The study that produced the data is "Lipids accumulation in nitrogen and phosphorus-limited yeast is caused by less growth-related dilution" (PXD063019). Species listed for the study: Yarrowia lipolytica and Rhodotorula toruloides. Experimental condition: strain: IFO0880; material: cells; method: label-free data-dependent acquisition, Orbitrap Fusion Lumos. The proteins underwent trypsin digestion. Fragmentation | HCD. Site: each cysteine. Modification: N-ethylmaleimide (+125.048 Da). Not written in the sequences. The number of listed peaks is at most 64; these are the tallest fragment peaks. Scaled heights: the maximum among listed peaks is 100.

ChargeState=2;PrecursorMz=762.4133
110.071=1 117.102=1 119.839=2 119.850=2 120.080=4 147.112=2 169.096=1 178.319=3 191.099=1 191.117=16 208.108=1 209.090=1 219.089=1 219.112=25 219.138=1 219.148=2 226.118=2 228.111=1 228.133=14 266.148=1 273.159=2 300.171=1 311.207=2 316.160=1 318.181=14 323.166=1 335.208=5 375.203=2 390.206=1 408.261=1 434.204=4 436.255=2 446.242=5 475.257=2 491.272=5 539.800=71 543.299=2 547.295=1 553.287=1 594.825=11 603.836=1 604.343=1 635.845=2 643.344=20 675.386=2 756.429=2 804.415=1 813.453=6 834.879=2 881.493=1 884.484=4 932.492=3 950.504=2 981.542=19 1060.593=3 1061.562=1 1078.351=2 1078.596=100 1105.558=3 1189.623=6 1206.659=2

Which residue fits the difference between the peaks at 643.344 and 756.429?
Measured gap 113.085 versus residue mass 113.084: a match to leucine or isoleucine (L/I).

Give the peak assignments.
{"y1": 147.112, "y4": 475.257, "y6": 643.344, "y7": 756.429, "y8": 813.453, "y9": 884.484, "y10": 981.542, "y10++": 491.272, "y11": 1078.596, "y11++": 539.800, "y12": 1206.659, "y12++": 603.836, "b2": 219.112, "b3": 318.181, "b4": 446.242, "b5": 543.299, "b9": 881.493, "y11-H2O": 1060.593, "y11-NH3": 1061.562, "y12-NH3": 1189.623, "y12-H2O++": 594.825, "b3-H2O": 300.171, "a2": 191.117, "int(QP)": 226.118, "int(VQ)": 228.133, "int(FVQ)": 375.203, "int(PPAGL)": 436.255, "Imm-F": 120.080, "y12++ isotope": 604.343}

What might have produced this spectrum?
- AFVQPPAGLPAAQEK (prob. 0.99)

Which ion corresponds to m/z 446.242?
Assignment for m/z 446.242: b4, i.e. the first 4 residues (AFVQ), charge 1+.

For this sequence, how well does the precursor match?
Since the calculated m/z is 762.4145, the error works out to -1.5 ppm.

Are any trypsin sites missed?
The peptide contains none.

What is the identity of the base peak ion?
The ion observed at m/z 1078.596 is y11. It represents the last 11 residues (PPAGLPAAQEK), charge 1+.